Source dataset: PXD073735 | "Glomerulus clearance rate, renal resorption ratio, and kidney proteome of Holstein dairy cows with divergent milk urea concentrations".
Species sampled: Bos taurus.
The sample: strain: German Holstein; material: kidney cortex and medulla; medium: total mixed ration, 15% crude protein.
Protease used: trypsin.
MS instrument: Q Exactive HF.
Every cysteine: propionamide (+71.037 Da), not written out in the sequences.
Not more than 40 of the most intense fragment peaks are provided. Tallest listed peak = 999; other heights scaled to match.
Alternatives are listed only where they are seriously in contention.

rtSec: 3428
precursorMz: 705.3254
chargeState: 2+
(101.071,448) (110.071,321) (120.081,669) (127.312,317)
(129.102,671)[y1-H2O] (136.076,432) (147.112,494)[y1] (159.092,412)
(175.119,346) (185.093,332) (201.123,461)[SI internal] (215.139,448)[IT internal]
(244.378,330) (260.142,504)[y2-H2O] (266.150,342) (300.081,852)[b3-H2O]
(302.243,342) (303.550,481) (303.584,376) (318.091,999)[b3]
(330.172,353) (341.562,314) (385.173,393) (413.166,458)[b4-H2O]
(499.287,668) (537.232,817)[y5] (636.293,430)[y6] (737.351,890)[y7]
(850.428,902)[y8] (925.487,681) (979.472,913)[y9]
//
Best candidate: DDSIEITVGSDMK
Chance of being right: 99%
PTMs: none
Molecular formula: C57H96N14O25S
Calculated monoisotopic mass: 1408.6392 Da
Error: -2.1 ppm
Share of listed intensity explained: 54%
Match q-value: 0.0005
Source protein: Alpha-aminoadipic semialdehyde synthase, mitochondrial (AASS, A8E657)
Position in protein: 502-514
Protein's organism: Bos taurus
Measured neutral mass: 1408.636 Da
Residues the ladder does not order: D1-S3, G9-M12